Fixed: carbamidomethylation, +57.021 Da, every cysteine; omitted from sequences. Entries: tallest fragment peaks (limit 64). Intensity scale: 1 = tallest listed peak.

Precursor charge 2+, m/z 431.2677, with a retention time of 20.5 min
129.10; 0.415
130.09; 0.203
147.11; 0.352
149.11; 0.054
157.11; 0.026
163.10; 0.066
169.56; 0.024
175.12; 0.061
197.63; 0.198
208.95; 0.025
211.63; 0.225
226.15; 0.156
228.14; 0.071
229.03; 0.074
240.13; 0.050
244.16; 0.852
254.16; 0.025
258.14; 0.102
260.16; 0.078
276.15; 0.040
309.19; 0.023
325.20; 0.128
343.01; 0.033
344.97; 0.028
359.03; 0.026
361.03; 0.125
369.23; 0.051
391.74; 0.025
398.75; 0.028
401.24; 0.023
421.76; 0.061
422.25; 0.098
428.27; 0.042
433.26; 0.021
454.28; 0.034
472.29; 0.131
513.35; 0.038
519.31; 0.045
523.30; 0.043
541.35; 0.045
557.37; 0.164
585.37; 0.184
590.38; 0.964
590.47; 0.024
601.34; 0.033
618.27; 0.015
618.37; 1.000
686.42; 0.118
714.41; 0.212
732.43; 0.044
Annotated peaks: 129.10 y(1)-H2O, 130.09 y(1)-NH3, 147.11 y(1), 211.63 b(4)++, 226.15 y(2)-H2O, 228.14 b(2), 244.16 y(2), 260.16 b(5)++, 325.20 b(3), 422.25 b(4), 519.31 b(5), 590.38 a(6), 601.34 b(6)-NH3, 618.37 b(6)
Call: RAPPPVPK
Est. probability: 99%
Modifications: none | Calculated monoisotopic mass: 860.5232 Da | Mass error: -2.8 ppm | Explained intensity: 67% | Taxon: Homo sapiens | Measured neutral mass: 860.521 Da | Order not fixed by the main ion series: R1-A2

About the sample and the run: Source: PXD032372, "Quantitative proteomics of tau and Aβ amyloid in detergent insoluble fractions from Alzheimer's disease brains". The sample comes from Homo sapiens. For digestion, trypsin was used. MS2 spectra: HCD, acquired on Orbitrap Eclipse.